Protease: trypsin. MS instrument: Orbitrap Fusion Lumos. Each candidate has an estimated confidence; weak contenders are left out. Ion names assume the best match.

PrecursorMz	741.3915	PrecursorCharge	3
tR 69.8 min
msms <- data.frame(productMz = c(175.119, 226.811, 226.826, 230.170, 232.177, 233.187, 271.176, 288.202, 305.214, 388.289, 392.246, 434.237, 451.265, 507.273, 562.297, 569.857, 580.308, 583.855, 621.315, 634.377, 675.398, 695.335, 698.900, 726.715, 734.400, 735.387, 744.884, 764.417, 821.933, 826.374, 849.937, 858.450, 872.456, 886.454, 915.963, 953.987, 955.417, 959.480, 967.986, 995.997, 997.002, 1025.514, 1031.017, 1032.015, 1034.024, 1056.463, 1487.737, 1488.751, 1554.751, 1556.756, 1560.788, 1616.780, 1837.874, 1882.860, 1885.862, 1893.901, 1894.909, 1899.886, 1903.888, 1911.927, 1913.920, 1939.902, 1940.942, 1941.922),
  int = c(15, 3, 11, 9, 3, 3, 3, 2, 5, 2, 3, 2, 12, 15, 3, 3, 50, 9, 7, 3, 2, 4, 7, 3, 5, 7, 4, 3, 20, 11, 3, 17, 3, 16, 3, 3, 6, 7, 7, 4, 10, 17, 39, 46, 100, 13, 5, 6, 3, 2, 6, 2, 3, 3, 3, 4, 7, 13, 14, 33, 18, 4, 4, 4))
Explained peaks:
- 175.119: y1 +R
- 288.202: y2 +I
- 451.265: y3 +Y
- 580.308: y4 +E
- 695.335: y5 +D
- 826.374: y6 +M
- 955.417: y7 +E
- 1056.463: y8 +T
- 744.884: y9(2+) +K(tmtpro)
- 858.450: y11(2+) +NL
- 915.963: y12(2+) +D
- 392.246: b1 +(tmtpro)-S
- 507.273: b2 +D
- 621.315: b3 +N
- 734.400: b4 +L
- 583.855: b5(2+) +K(tmtpro)
- 634.377: b6(2+) +T
- 698.900: b7(2+) +E
- 764.417: b8(2+) +M
- 821.933: b9(2+) +D
- 886.454: b10(2+) +E
- 967.986: b11(2+) +Y
- 271.176: y2-17
- 434.237: y3-17
- 562.297: y4-18
- 849.937: y11-17(2+)
- 959.480: b11-17(2+)
- 735.387: precursor-18(3+)
- 305.214: whole tag
Plausible peptides:
- (tmtpro)-SDNLK(tmtpro)TEMDEYIR: 99%
Elemental formula: C83[13C]14H158N20[15N]4O32S
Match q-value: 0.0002
Neutral mass: 2221.153 Da
Residues whose order the peaks leave open: none